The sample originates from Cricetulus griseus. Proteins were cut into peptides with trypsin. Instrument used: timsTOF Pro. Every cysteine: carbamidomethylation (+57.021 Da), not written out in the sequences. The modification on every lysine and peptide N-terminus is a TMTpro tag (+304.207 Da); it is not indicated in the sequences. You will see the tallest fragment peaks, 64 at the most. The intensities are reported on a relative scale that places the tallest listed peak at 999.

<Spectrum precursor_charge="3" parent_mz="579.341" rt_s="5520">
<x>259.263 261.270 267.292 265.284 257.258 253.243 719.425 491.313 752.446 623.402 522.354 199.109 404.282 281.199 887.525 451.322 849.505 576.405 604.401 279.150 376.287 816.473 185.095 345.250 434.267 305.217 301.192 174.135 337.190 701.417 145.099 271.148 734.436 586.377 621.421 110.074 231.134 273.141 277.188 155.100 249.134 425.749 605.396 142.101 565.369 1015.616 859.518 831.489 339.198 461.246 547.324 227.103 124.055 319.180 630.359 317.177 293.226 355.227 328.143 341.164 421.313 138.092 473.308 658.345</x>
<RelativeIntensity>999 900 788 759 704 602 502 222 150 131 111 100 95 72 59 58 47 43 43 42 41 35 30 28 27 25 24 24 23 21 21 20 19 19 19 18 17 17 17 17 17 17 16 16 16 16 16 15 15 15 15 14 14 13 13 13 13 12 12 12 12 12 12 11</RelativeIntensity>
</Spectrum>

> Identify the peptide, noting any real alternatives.
  VSIDPAPETAK, 99%

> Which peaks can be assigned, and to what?
376.287: a1; 404.282: b1; 451.322: y1; 473.308: b2-H2O; 491.313: b2; 522.354: y2; 576.405: a3; 586.377: b3-H2O; 604.401: b3; 605.396: y3-H2O; 623.402: y3; 658.345: y10-NH3++; 701.417: b4-H2O; 719.425: b4; 734.436: y4-H2O; 752.446: y4; 816.473: b5; 831.489: y5-H2O; 849.505: y5; 859.518: a6; 887.525: b6

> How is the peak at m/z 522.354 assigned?
What appears at m/z 522.354 is y2, namely the last 2 residues (AK), charge 1+.

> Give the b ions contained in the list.
b1, b2, b3, b4, b5 and b6.

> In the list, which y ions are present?
y1, y2, y3, y4 and y5.

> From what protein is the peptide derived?
Complement C3 (C3, A0A8C2LJN1), residues 1368 to 1378; it is shared, with other genes numbering 1.